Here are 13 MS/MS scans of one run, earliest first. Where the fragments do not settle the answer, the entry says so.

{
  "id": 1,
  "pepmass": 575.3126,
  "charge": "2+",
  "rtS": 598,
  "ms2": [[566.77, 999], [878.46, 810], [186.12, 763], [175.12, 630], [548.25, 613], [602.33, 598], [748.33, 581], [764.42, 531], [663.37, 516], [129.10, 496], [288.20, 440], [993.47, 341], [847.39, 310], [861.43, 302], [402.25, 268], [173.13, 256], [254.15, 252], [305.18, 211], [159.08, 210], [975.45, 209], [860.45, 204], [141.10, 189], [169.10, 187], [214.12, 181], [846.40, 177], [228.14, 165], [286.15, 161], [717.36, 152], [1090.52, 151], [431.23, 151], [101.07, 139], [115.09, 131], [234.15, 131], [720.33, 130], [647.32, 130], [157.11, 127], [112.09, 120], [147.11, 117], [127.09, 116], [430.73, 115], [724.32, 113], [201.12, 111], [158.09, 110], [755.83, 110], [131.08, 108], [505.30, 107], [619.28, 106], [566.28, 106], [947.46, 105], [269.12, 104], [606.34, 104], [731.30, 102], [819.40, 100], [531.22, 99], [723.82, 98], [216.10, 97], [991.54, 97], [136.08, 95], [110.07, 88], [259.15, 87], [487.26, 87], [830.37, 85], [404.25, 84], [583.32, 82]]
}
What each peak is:
878.46: y9
764.42: y8
663.37: y7
129.10: y1-H2O
861.43: y9-NH3
254.15: b3-H2O
305.18: y3
159.08: b2
860.45: y9-H2O
431.23: y9-NH3 2+
234.15: y2
147.11: y1
430.73: y9-H2O 2+
131.08: a2
505.30: y5
606.34: y6
991.54: y10
487.26: y10-H2O 2+
404.25: y4
Peptide matches:
#1 ASINTGTTVASK (0.99)
Mass error: +6.0 ppm
Explained intensity: 32%
Source protein: MICOS complex subunit MIC60 (MIC60, P36112)
Protein's organism: Saccharomyces cerevisiae
Stretches of unproven order: A1-S2

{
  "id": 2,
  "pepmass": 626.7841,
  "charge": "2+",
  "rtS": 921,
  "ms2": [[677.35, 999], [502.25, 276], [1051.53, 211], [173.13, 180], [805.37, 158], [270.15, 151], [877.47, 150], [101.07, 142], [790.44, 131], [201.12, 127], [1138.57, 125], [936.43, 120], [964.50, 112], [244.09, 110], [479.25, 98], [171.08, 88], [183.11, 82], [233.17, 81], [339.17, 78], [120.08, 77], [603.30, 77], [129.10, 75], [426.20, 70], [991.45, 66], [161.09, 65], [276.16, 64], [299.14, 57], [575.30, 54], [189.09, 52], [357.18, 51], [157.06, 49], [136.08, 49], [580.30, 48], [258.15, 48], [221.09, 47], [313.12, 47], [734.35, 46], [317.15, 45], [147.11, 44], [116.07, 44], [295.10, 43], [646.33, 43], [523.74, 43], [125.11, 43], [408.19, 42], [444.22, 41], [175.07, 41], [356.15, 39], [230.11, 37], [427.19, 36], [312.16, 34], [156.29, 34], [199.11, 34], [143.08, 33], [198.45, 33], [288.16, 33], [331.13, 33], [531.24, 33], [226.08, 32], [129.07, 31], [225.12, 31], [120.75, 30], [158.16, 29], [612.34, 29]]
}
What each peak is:
502.25: y4
805.37: y7
101.07: imm Q
936.43: y8
171.08: b2-H2O
603.30: y5
129.10: y1-H2O
161.09: a2
276.16: y2
299.14: b3-H2O
189.09: b2
258.15: y2-H2O
734.35: y6
317.15: b3
147.11: y1
523.74: y9-H2O 2+
356.15: internal PEE
Peptide matches:
#1 STQMAMTPEEK (0.99)
Mass error: +4.9 ppm
Explained intensity: 26%
Source protein: BolA-like protein 3 (BOL3, P39724)
Protein's organism: Saccharomyces cerevisiae
Stretches of unproven order: S1-T2, P8-E9

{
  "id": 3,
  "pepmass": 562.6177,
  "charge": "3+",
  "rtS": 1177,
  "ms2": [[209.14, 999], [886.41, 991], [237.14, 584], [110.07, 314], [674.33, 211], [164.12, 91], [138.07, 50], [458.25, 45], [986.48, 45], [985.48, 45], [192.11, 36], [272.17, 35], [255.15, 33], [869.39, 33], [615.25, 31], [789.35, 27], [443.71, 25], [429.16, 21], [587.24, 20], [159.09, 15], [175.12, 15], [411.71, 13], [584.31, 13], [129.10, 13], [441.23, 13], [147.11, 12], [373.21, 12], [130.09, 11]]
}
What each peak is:
110.07: imm H
159.09: imm W
584.31: b5
129.10: y1-H2O
147.11: y1
373.21: y3
130.09: y1-NH3
Peptide matches:
#1 KRPSDEHFQWPEK isolated at M+2 (0.70)

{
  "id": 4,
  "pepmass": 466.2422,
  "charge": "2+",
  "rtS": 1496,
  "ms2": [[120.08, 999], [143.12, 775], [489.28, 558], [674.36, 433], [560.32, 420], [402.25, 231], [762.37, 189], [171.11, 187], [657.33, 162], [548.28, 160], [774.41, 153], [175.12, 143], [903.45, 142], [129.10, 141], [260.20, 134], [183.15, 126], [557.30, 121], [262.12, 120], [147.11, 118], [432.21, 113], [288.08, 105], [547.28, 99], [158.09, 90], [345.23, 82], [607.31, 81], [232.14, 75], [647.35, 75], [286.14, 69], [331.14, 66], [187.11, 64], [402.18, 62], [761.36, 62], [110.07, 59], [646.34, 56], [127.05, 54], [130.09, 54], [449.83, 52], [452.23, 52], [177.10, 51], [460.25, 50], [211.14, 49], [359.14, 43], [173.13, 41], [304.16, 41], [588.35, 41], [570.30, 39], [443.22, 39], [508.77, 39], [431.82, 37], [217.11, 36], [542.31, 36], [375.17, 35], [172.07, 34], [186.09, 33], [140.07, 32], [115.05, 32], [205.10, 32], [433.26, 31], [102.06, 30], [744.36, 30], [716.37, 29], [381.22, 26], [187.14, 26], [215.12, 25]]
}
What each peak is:
143.12: a2
171.11: b2
129.10: y1-H2O
260.20: y2
147.11: y1
288.08: internal N[Deamidated]GD
547.28: y5
286.14: b3
761.36: y7
646.34: y6
130.09: y1-NH3
Peptide matches:
#1 GIDVN[Deamidated]GDIK (0.70)

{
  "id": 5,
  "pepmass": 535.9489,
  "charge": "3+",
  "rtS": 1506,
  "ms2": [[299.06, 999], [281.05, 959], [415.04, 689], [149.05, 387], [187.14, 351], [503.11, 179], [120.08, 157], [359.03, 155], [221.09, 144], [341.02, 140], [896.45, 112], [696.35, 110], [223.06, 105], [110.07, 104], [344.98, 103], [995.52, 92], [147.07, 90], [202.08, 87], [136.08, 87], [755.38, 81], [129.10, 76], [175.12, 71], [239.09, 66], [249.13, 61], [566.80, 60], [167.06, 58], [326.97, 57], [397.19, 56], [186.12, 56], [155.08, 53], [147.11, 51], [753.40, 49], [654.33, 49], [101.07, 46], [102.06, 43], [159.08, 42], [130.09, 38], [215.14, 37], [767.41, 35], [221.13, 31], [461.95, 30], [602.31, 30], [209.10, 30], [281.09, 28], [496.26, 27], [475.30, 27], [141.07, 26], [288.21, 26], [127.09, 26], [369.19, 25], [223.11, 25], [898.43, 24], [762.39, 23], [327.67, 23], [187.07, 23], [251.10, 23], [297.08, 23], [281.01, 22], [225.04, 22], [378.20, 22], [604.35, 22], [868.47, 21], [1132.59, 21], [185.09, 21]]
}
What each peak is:
187.14: a2
896.45: y7
696.35: y12 2+
110.07: imm H
995.52: y8
136.08: imm Y
175.12: y1
566.80: y9 2+
102.06: imm E
215.14: b2
767.41: y6
602.31: y10 2+
475.30: y4
604.35: y5
1132.59: y9
Peptide matches:
#1 TISTAHVEYETAKR (0.98)
Mass error: +5.6 ppm
Explained intensity: 18%
Source protein: Elongation factor Tu, mitochondrial (TUF1, P02992)
Protein's organism: Saccharomyces cerevisiae
Stretches of unproven order: T1-I2, S3-T4, T11-K13

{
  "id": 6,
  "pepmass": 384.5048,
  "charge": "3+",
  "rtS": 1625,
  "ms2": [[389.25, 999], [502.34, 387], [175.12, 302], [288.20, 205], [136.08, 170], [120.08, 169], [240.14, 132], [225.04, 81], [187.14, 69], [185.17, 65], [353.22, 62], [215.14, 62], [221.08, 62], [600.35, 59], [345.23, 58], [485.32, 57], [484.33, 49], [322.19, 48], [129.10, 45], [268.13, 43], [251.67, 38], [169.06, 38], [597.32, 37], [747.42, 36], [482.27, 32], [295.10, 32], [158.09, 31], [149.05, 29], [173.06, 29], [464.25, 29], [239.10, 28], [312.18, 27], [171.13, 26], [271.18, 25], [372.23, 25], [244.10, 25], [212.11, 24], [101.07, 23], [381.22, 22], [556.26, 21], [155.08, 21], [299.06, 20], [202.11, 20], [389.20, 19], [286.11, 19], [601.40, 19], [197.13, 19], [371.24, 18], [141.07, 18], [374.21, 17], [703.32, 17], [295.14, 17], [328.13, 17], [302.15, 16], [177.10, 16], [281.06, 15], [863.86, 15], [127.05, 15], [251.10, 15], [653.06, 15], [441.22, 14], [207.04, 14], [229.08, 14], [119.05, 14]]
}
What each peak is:
175.12: y1
120.08: imm F
158.09: y1-NH3
312.18: y2
212.11: y3-H2O 2+
556.26: y4
155.08: b2
703.32: y5
302.15: b3
441.22: y3
Peptide matches:
#1 PGFM[Oxidation]FDEHR (0.90)
Mass error: +5.2 ppm
Explained intensity: 16%
Source protein: MIOREX complex component 2 (COQ11, Q05892)
Protein's organism: Saccharomyces cerevisiae
Stretches of unproven order: P1-G2

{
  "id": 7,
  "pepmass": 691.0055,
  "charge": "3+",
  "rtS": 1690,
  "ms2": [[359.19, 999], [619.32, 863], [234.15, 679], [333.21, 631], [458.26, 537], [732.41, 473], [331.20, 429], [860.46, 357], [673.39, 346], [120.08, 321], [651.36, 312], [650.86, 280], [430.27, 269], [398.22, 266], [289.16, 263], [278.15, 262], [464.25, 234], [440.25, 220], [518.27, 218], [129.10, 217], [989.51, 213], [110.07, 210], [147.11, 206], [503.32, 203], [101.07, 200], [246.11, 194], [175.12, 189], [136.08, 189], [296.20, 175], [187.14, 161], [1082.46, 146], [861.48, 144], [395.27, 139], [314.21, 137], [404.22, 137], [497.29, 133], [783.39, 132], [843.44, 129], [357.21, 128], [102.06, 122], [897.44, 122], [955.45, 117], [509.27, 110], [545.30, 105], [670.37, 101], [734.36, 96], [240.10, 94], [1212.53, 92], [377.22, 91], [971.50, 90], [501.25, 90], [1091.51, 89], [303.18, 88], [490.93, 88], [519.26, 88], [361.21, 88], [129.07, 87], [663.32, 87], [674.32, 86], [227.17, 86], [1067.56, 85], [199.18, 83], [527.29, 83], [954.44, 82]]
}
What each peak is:
619.32: y5
732.41: y6
860.46: y7
120.08: imm F
398.22: b3
518.27: y4
989.51: y8
110.07: imm H
101.07: imm Q
175.12: y1
404.22: y3
497.29: b4
783.39: b7
843.44: y7-NH3
102.06: imm E
971.50: y8-H2O
501.25: y4-NH3
303.18: y2
954.44: b9
Peptide matches:
#1 LFHVN[Deamidated]GNNGQEQLTNTQR (0.50)
#2 LFHVNGN[Deamidated]NGQEQLTNTQR (0.20)
#3 LFHVNGNN[Deamidated]GQEQLTNTQR (0.20)
Source protein: Uncharacterized mitochondrial carrier YPR011C (YPR011C, Q12251)
Protein's organism: Saccharomyces cerevisiae

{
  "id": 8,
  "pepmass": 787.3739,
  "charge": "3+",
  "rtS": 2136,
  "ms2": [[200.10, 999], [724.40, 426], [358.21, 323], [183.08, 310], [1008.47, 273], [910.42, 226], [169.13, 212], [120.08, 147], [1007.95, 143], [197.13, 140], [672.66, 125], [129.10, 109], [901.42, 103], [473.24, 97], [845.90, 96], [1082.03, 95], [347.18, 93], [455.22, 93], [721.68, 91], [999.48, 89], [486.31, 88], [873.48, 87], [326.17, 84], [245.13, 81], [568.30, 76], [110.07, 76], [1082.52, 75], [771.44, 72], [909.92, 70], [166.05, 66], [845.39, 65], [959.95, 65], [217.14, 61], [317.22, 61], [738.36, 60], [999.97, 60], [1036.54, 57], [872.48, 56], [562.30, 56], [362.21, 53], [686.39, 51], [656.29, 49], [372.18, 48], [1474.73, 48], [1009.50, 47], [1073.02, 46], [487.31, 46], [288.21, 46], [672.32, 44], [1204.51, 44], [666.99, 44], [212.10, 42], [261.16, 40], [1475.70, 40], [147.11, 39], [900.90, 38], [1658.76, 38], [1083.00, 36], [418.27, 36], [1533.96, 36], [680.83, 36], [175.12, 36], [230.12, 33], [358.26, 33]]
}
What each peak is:
200.10: b2
358.21: y3
183.08: b2-NH3
120.08: imm F
129.10: y1-H2O
347.18: b3
486.31: y4
326.17: internal PVE
110.07: imm H
872.48: y7
686.39: y6
656.29: internal PVETNN[Deamidated]
672.32: b6
261.16: y2
147.11: y1
900.90: y15-NH3 2+
Peptide matches:
#1 AQFPVETNN[Deamidated]GEHYWAEKPNK (0.70)
#2 AQFPVETN[Deamidated]NGEHYWAEKPNK (0.15)
Source protein: Carnitine O-acetyltransferase, mitochondrial (CAT2, P32796)
Protein's organism: Saccharomyces cerevisiae

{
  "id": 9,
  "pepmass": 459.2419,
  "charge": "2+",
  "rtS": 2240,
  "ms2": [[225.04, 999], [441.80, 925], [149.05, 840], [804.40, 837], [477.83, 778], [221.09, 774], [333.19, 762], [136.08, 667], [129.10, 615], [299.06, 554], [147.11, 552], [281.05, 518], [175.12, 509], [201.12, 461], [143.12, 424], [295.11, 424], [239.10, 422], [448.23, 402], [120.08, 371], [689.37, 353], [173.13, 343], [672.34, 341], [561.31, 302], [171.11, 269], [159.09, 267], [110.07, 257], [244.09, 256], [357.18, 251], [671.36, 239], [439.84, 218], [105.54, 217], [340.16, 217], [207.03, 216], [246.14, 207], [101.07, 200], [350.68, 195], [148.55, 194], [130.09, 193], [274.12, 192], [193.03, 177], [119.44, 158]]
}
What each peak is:
804.40: y6
333.19: y2
129.10: y1-H2O
147.11: y1
201.12: a2
448.23: y3
689.37: y5
672.34: y5-NH3
561.31: y4
159.09: imm W
357.18: b3
101.07: imm Q
130.09: y1-NH3
Peptide matches:
#1 IDQLN[Deamidated]WK (0.99)
Mass error: +4.2 ppm
Explained intensity: 32%
Source protein: External NADH-ubiquinone oxidoreductase 1, mitochondrial (NDE1, P40215)
Protein's organism: Saccharomyces cerevisiae
Stretches of unproven order: none

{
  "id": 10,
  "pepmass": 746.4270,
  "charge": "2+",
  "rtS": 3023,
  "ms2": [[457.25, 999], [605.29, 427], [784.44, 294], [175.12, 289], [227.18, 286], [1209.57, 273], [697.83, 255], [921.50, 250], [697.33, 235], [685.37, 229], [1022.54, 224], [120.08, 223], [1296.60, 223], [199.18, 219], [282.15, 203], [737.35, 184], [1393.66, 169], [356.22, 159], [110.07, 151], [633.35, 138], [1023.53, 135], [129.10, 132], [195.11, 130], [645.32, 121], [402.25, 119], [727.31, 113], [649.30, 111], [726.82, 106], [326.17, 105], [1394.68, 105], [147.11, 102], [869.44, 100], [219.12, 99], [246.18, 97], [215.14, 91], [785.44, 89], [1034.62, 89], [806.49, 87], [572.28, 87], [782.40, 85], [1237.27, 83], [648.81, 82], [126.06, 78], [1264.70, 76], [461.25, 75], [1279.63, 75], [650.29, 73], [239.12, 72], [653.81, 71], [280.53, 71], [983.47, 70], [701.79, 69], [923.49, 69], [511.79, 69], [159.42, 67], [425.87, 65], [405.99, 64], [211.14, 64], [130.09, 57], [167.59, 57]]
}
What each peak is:
457.25: y4
784.44: y7
175.12: y1
227.18: b2
921.50: y8
685.37: y6
1022.54: y9
199.18: a2
356.22: b3
110.07: imm H
326.17: internal IDP
806.49: b7
572.28: y5
461.25: y8 2+
Peptide matches:
#1 LLEITHVIDPNAR isolated at M+1 (0.99)
Explained intensity: 39%
Source protein: Translation factor GUF1, mitochondrial (GUF1, P46943)
Protein's organism: Saccharomyces cerevisiae
Stretches of unproven order: P10-A12

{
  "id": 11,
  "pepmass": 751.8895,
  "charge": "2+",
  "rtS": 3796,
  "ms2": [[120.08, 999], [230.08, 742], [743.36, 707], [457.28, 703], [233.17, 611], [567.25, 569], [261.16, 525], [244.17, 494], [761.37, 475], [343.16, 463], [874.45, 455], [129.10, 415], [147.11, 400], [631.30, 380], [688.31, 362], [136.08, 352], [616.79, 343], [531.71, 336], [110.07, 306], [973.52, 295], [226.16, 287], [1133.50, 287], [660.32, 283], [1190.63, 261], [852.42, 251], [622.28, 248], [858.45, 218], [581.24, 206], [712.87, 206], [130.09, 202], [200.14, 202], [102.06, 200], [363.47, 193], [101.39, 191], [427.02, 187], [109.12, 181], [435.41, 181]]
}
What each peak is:
230.08: b2
743.36: y8-H2O
261.16: y3
761.37: y8
343.16: b3
874.45: y9
129.10: y1-H2O
147.11: y1
973.52: y10
660.32: y7
130.09: y1-NH3
Peptide matches:
#1 DNLWVITGPNMGGK isolated at M+1 (0.90)
Explained intensity: 36%
Source protein: DNA mismatch repair protein MSH1, mitochondrial (MSH1, P25846)
Protein's organism: Saccharomyces cerevisiae
Stretches of unproven order: D1-N2, G8-M11

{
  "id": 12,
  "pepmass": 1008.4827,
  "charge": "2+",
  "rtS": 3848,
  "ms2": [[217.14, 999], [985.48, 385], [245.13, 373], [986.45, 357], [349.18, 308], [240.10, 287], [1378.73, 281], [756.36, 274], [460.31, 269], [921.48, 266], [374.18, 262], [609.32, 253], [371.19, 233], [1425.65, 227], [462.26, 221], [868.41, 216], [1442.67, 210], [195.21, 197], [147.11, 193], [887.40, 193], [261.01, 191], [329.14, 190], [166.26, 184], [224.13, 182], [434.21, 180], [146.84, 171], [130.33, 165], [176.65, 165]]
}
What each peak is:
217.14: a2
985.48: y8
245.13: b2
349.18: y3
756.36: y6
374.18: b3
609.32: y5
371.19: internal IEQ
1425.65: y12-NH3
462.26: y4
147.11: y1
329.14: internal EQA
Peptide matches:
#1 MIEQASEQITQM[Oxidation]FLSDK isolated at M+1 (0.99)
Explained intensity: 53%
Source protein: Mitochondrial escape protein 2 (YME2, P32843)
Protein's organism: Saccharomyces cerevisiae
Stretches of unproven order: M1-I2, Q4-I9, T10-Q11, S15-D16

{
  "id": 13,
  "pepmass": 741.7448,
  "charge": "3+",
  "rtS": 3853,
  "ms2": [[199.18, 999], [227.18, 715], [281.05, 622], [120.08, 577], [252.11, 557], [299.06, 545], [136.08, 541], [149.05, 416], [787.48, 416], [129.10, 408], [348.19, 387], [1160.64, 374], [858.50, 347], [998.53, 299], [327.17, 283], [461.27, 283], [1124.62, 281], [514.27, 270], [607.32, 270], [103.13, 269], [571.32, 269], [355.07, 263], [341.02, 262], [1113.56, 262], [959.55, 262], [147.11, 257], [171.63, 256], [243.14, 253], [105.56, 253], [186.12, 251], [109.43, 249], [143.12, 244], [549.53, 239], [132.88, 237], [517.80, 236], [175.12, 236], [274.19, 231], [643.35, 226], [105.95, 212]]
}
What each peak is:
252.11: b2
787.48: y7
129.10: y1-H2O
348.19: y3
1160.64: y11
858.50: y8
461.27: y4
607.32: b5
959.55: y9
147.11: y1
Peptide matches:
#1 NHELIKDLVSNTAINVLNSK isolated at M+1 (0.90)
Explained intensity: 26%
Source protein: Dynamin-like GTPase MGM1, mitochondrial (MGM1, P32266)
Protein's organism: Saccharomyces cerevisiae
Stretches of unproven order: N1-H2, E3-I5, K6-V9, S10-N11, I14-V16, N18-S19

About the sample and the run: The analysed material came from Saccharomyces cerevisiae. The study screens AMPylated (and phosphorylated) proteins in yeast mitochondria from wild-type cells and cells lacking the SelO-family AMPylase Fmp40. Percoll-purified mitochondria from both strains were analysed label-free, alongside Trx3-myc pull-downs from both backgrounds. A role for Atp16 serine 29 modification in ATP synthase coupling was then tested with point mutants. Experimental condition: material: mitochondria; genotype: wild type; method: Orbitrap Exploris 480, DDA positive mode. Protein digestion was performed with trypsin. The technique used to fragment the peptides was HCD.